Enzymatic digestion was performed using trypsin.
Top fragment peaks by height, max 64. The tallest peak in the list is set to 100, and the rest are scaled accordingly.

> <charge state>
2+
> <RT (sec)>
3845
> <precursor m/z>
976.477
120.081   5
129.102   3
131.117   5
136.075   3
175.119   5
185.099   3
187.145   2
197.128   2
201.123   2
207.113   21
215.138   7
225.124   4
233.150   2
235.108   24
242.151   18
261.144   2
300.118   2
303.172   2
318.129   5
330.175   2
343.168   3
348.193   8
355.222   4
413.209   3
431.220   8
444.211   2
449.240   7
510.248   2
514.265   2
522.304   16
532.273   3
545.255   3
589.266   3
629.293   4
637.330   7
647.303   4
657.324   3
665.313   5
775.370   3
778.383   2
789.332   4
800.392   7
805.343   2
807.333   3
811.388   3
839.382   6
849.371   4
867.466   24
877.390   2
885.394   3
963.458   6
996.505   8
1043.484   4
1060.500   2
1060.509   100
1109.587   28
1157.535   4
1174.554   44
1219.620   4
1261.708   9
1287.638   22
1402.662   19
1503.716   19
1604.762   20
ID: SFITTDLNPYYDSFIR
Reliability: secure, 99%
PTMs: none
Backbone bonds with an ion: 12 of 15
Neutral mass: 1950.939 Da
Order not fixed by the main ion series: S1-F2, S13-I15
What each peak is: imm F at 120.081, imm Y at 136.075, y1+ at 175.119, internal-IT-CO at 187.145, internal-IT-H2O at 197.128, a2+ at 207.113, internal-IT at 215.138, b2+ at 235.108, internal-TTD-H2O at 300.118, internal-TTD at 318.129, b3+ at 348.193, internal-TDLN at 444.211, b4+ at 449.240, y4+ at 522.304, b5-H2O+ at 532.273, y5+ at 637.330, b6-H2O+ at 647.303, b6+ at 665.313, y6+ at 800.392, y7+ at 963.458, y8-NH3+ at 1043.484, y8+ at 1060.509, y9-NH3+ at 1157.535, y9+ at 1174.554, y10+ at 1287.638, y11+ at 1402.662, y12+ at 1503.716, y13+ at 1604.762